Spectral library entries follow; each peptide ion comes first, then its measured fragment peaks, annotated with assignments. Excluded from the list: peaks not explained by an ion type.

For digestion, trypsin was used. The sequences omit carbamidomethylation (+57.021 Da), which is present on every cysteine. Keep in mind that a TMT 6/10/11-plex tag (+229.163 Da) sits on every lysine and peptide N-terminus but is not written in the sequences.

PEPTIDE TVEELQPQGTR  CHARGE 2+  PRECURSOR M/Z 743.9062
158.0923	42	y1-NH3
159.0757	16	int. GT
175.1175	93	y1
198.1214	14	int. QP-CO
226.1163	9	int. QP
230.1686	100	whole tag
303.2215	14	a1
331.2181	15	b1
541.2667	25	y5-NH3
558.2994	37	y5
559.3267	24	b3
686.3500	10	y6
688.3688	29	b4
734.8983	42	precursor-H2O++
773.4551	8	a5
799.4377	15	y7
801.4513	31	b5
928.4796	25	y8
929.5074	68	b6
1057.5231	20	y9
Probability: 99%

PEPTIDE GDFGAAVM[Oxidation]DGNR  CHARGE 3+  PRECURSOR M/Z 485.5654
120.0794	39	immonium F
158.0912	38	y1-NH3
175.1186	100	y1
230.1702	44	whole tag
346.1829	45	y3
402.2144	29	b2
461.2085	40	y4
544.2451	26	y5-CH4SO
549.2844	28	b3
606.3067	74	b4
643.3162	20	y6-CH4SO
649.3477	69	a5
677.3401	76	b5
720.3828	12	a6
748.3817	58	b6
Probability: 99%